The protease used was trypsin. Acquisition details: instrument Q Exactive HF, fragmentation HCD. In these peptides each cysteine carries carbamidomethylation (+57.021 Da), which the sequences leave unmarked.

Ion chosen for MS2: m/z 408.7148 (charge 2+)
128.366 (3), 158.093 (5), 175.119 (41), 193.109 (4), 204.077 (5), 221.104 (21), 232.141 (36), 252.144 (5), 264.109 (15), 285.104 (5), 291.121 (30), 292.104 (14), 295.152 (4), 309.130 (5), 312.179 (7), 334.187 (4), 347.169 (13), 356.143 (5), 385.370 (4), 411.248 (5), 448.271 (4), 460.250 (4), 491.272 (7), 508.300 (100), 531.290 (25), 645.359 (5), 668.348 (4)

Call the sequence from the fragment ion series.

The 2+ precursor ion, m/z 408.7148, has neutral mass 815.415 Da.

y fragments, read from the C-terminus, starting with one water and one proton (19.018):
y1 175.119: +156.101 = R
y2 312.179: +137.060 = H
y3 411.248: +99.069 = V
y4 508.300: +97.052 = P
y5 645.359: +137.059 = H
Delta (MH+ - last y): 171.06 = a gap that fits G + N (order open)

Partial sequence: <171.06>HPVHR.

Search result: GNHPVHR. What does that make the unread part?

171.06 = GN (calculated 171.064)
Whole peptide: calculated 815.415 Da, measured 815.415.

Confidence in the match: firm
Ions assigned: 158.093 = y1-NH3; 175.119 = y1; 291.121 = b3-H2O; 292.104 = b3-NH3; 295.152 = y2-NH3; 309.130 = b3; 312.179 = y2; 334.187 = int HPV; 411.248 = y3; 491.272 = y4-NH3; 508.300 = y4; 645.359 = y5